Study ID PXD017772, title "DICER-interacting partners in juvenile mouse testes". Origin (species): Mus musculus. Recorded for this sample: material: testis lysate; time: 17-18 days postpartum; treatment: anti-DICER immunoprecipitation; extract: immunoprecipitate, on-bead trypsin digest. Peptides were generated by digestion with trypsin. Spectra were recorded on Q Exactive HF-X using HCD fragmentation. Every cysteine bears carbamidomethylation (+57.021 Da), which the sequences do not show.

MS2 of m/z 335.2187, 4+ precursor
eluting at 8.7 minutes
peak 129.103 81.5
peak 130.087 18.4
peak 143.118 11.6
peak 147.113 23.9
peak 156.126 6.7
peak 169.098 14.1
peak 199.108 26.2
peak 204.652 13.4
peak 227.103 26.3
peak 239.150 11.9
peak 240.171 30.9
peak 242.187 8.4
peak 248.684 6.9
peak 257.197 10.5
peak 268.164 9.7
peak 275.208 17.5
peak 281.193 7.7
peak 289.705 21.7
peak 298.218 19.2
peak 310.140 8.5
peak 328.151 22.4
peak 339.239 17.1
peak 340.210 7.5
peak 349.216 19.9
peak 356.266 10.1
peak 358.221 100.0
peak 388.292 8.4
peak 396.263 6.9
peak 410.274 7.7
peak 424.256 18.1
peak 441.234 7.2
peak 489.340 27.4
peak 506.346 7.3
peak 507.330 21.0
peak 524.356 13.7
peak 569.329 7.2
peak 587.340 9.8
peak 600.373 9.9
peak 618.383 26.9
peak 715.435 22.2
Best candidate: IGKKPVAKMPLR - 25% or LGLSLVVPGGGIKK - 15%
More than one sequence is compatible with the scan.
Assigned peaks (best match): y6^2 at 358.221 | y6 at 715.435 | b5-17 at 507.330 | b5 at 524.356 | y6^3 at 239.150 | a2 at 143.118 | internal PVA at 268.164 | b3-18 at 281.193 | b4-17 at 410.274 | b5-18 at 506.346 | internal KPVA at 396.263